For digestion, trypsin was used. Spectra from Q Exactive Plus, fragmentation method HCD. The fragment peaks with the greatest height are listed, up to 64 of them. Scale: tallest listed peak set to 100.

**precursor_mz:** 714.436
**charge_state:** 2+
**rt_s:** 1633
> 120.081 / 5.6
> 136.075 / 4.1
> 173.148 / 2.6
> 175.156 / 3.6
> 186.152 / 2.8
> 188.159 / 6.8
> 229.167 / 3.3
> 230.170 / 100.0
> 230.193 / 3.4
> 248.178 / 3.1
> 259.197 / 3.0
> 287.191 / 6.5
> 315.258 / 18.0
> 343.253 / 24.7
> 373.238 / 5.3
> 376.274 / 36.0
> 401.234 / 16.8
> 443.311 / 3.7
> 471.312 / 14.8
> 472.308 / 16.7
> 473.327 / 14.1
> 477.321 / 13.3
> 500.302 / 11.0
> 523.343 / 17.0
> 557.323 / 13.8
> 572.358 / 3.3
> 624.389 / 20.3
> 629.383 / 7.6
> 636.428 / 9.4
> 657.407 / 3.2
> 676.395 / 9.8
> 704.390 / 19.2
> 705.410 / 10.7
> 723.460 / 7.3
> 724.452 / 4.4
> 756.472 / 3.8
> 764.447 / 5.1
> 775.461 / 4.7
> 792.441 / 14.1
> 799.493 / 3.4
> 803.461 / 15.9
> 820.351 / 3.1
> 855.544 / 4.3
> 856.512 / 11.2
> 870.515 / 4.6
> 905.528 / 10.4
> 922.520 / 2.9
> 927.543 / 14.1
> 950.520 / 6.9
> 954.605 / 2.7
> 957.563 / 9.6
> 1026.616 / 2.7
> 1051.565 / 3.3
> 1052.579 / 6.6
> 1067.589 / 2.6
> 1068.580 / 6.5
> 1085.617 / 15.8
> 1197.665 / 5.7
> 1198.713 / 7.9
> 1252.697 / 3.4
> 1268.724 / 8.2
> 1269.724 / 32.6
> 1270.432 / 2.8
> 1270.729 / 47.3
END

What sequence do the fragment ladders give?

The 2+ precursor at m/z 714.436 corresponds to a neutral mass of 1426.857 Da.

In the y series, reading runs from the C-terminus and begins at water plus a proton (19.018):
y1 376.274: +357.256 = K(+229.16)
y2 523.343: +147.069 = F
y3 636.428: +113.085 = L/I
y4 799.493: +163.065 = Y
y5 856.512: +57.019 = G
y6 957.563: +101.051 = T
y7 1085.617: +128.054 = Q
The last y ion falls 342.25 short of MH+, which corresponds to L/I with the terminal +229.16

Beginning at a proton (1.007), read the b ions from the N-terminus:
b1 343.253: +342.246 = L/I with the terminal +229.16
b2 471.312: +128.059 = Q
b3 572.358: +101.046 = T
b4 629.383: +57.025 = G
b5 792.441: +163.058 = Y
b6 905.528: +113.087 = L/I
Taking water and the last b ion from MH+ leaves 504.33 = a gap that could be F + K(+229.16)

Result: (+229.16)-IQTGYIFK(+229.16), 1426.859 Da (calculated). Telling L from I takes more than these masses.

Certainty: 99%
Fragment annotation: 376.274 = y(1)+ | 523.343 = y(2)+ | 636.428 = y(3)+ | 799.493 = y(4)+ | 856.512 = y(5)+ | 957.563 = y(6)+ | 1085.617 = y(7)+ | 343.253 = b(1)+ | 471.312 = b(2)+ | 572.358 = b(3)+ | 629.383 = b(4)+ | 792.441 = b(5)+ | 905.528 = b(6)+ | 1068.580 = y(7)-NH3+ | 315.258 = a(1)+ | 764.447 = a(5)+ | 120.081 = imm(F) | 136.075 = imm(Y) | 230.170 = whole tag